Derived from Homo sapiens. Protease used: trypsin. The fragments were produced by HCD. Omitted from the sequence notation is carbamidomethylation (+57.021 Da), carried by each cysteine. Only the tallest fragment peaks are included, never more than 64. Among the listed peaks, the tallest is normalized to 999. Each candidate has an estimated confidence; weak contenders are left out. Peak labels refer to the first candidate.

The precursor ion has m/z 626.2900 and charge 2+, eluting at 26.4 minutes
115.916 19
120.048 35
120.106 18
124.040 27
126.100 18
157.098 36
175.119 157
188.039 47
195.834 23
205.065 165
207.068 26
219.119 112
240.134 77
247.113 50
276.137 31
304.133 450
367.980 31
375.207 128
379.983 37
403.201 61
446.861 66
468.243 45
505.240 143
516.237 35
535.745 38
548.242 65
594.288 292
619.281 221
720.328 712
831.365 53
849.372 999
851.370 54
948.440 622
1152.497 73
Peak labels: 175.119 -> y1; 505.240 -> y4; 619.281 -> y5; 720.328 -> y6; 849.372 -> y7; 948.440 -> y8; 548.242 -> y9++; 1152.497 -> y10; 157.098 -> b2; 304.133 -> b3; 403.201 -> b4; 831.365 -> y7-H2O; 240.134 -> b3-CH4SO; 468.243 -> b5-CH4SO; 276.137 -> a3; 375.207 -> a4; 594.288 -> p-CH4SO++; 205.065 -> int GM(ox); 219.119 -> int M(ox)V-CO; 247.113 -> int M(ox)V
Top candidate: VGM(ox)VETNSQDR
Match probability: 99%
Next best: none in contention
Molecular formula: C48H82N16O21S; Calculated monoisotopic mass: 1250.5561 Da; Precursor mass error: +7.5 ppm; Precursor neutral mass: 1250.565 Da